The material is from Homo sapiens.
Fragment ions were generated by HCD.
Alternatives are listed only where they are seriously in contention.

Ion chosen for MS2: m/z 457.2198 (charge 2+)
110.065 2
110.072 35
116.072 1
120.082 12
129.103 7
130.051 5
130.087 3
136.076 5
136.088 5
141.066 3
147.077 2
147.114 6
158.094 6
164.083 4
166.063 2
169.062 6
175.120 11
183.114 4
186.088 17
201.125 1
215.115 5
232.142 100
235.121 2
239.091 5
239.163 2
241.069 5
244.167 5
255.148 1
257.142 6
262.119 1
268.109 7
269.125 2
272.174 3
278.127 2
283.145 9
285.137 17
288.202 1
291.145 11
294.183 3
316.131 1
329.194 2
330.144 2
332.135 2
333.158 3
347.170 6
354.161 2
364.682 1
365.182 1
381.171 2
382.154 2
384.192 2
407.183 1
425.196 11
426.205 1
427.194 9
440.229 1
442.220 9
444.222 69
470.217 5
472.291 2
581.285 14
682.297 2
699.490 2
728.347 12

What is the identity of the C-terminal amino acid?
Arginine (R).

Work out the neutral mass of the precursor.
Applying (m/z − 1.00728) × 2 yields 912.425 Da.

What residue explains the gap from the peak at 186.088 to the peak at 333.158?
A difference of 147.070 is observed; it matches phenylalanine (F), residue mass 147.068.

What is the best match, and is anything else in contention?
ANFHPDGR [firm]

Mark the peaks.
110.072 immonium H, 120.082 immonium F, 158.094 a(2), 169.062 b(2)-NH3, 175.120 y(1), 186.088 b(2), 215.115 y(2)-NH3, 232.142 y(2), 235.121 internal HP, 257.142 internal FH-CO, 262.119 internal NF, 285.137 internal FH, 291.145 y(5)++, 316.131 b(3)-NH3, 330.144 y(3)-NH3, 333.158 b(3), 347.170 y(3), 364.682 y(6)++, 427.194 y(4)-NH3, 442.220 a(4), 444.222 y(4), 470.217 b(4), 581.285 y(5), 682.297 b(6), 728.347 y(6)

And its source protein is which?
TBC1 domain family member 25 (TBC1D25, Q3MII6), residues 364 to 371.

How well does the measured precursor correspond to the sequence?
Computed m/z 457.2174, giving +5.3 ppm error.

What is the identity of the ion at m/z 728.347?
m/z 728.347 is due to y(6), that is, the last 6 residues (FHPDGR), charge 1+.

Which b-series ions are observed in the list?
b2, b3, b4 and b6.